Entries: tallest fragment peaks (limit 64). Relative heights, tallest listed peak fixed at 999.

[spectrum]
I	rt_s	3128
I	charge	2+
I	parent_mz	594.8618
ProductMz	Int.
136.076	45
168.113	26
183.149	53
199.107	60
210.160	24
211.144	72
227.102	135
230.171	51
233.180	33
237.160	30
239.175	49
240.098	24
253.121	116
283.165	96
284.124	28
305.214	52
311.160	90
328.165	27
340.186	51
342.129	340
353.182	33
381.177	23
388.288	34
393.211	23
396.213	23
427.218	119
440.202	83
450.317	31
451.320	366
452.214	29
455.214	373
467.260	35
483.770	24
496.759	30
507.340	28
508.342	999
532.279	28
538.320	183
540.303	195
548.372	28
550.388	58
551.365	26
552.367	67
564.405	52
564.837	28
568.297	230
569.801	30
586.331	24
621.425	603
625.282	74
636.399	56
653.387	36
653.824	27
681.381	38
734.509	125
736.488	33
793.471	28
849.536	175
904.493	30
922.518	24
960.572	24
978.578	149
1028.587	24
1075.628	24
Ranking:
1) IPEDILGK[TMTpro] | 0.50
2) LPEDILGK[TMTpro] | 0.50
Leucine and isoleucine cannot be told apart here.
Identified fragments (best match):
- a2, 183.15
- int(PE-CO), 199.11
- b2, 211.14
- int(PE), 227.10
- whole tag, 305.21
- b3, 340.19
- int(PED), 342.13
- a4, 427.22
- y1, 451.32
- b4, 455.21
- y2, 508.34
- y7++, 538.32
- a5, 540.30
- b5, 568.30
- y3, 621.43
- a6, 653.39
- b6, 681.38
- y4, 734.51
- y5, 849.54
- y6-H2O, 960.57
- y6, 978.58
- y7, 1075.63

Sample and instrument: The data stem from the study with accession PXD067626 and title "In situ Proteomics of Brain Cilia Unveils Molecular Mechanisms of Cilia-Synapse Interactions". Sample organism: Mus musculus. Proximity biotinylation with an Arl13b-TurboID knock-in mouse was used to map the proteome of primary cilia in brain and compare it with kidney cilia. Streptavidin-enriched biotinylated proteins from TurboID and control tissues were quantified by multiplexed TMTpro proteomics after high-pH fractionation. Recorded for this sample: extract: streptavidin-enriched biotinylated proteins; fraction: fraction 3. Peptides were produced with trypsin as the protease. The fragments were produced by HCD.